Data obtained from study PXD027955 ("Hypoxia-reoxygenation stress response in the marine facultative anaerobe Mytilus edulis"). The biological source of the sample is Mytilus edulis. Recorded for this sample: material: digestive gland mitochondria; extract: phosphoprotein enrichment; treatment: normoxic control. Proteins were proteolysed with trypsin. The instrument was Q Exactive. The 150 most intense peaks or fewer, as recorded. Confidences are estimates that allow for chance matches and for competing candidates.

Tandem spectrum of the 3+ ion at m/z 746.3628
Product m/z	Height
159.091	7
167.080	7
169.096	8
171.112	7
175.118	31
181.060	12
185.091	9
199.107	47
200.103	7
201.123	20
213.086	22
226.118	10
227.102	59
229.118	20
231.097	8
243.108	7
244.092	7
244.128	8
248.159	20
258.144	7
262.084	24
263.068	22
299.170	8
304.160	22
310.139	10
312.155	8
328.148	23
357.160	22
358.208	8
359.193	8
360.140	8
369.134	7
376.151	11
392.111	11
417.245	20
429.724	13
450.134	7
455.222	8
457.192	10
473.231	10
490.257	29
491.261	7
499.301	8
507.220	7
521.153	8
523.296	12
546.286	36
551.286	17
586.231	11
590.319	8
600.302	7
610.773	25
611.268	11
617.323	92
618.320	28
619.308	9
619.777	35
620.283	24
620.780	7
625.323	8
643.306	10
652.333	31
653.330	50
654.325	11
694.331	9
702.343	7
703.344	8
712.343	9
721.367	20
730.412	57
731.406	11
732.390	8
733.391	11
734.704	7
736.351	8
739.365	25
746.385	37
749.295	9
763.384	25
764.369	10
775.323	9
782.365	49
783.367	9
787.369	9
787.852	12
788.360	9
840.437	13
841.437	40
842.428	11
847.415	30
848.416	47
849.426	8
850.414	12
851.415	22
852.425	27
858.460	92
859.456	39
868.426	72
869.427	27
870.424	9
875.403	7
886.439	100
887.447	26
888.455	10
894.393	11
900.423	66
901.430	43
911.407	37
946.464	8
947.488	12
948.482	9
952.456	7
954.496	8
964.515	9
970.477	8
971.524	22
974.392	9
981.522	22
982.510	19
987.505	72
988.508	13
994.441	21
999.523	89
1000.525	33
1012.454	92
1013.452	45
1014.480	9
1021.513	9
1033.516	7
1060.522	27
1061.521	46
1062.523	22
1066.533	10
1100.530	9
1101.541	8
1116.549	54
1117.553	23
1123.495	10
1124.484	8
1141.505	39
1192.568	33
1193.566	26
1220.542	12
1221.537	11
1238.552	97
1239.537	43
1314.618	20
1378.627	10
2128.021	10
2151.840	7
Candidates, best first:
#1 GVSLGHTSFIPETEEYNQTK - high
Modifications: none | Theoretical neutral mass: 2236.0648 Da | Error: +0.8 ppm | Cleavages seen: 14 of 19 | Taxon: Mytilus edulis | Observed mass: 2236.067 Da
Fragment matches:
248.159 y2
490.257 y4
653.330 y5
782.365 y6
911.407 y7
1012.454 y8
1141.505 y9
1238.552 y10
619.777 y10 2+
694.331 y18 3+
244.128 b3
551.286 b6
652.333 b7
739.365 b8
886.439 b9
999.523 b10
358.208 y3-H2O
359.193 y3-NH3
473.231 y4-NH3
894.393 y7-NH3
994.441 y8-H2O
1123.495 y9-H2O
1124.484 y9-NH3
1220.542 y10-H2O
610.773 y10-H2O 2+
226.118 b3-H2O
721.367 b8-H2O
868.426 b9-H2O
981.522 b10-H2O
523.296 a6
971.524 a10
258.144 internal SLG
310.139 internal PET-H2O
328.148 internal PET
360.140 internal ETE
457.192 internal PETE
507.220 internal YNQT
586.231 internal PETEE
749.295 internal PETEEY
491.261 y4 isotope
620.283 y10 2+ isotope
620.780 y10 2+ 2nd isotope
783.367 y6 isotope
869.427 b9-H2O isotope
870.424 b9-H2O 2nd isotope
887.447 b9 isotope
888.455 b9 2nd isotope
1000.525 b10 isotope
1013.452 y8 isotope
1221.537 y10-H2O isotope
Likely co-fragmented peptide: VAQMNVDLSVEER, charge 2, m/z 745.37; its peaks: b2 171.112, y1 175.118, b3 299.170, y2 304.160, y6 732.390, y7 847.415, y9 1060.522